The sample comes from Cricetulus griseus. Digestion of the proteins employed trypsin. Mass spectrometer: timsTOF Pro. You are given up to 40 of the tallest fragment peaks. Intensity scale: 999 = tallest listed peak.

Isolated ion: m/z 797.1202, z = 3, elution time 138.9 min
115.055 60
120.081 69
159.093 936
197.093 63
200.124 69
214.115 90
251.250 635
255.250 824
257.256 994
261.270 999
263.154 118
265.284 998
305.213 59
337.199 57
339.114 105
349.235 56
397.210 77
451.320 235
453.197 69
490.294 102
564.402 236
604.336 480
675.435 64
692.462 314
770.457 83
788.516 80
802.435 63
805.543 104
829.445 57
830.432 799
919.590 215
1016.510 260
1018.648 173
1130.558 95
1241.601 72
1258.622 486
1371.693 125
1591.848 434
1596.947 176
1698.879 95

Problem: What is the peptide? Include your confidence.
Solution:
- (tmtpro)-NANPEWNQIVNLQIK(tmtpro) (99%)

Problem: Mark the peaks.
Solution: 159.09 W immonium, 305.21 tag ion, 451.32 y(1)+, 490.29 b(2)+, 564.40 y(2)+, 604.34 b(3)+, 675.44 y(3)-NH3+, 692.46 y(3)+, 788.52 y(4)-NH3+, 802.44 a(5)+, 805.54 y(4)+, 830.43 b(5)+, 919.59 y(5)+, 1016.51 b(6)+, 1018.65 y(6)+, 1130.56 b(7)+, 1258.62 b(8)+, 1371.69 b(9)+

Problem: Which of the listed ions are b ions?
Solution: b2, b3, b5, b6, b7, b8 and b9.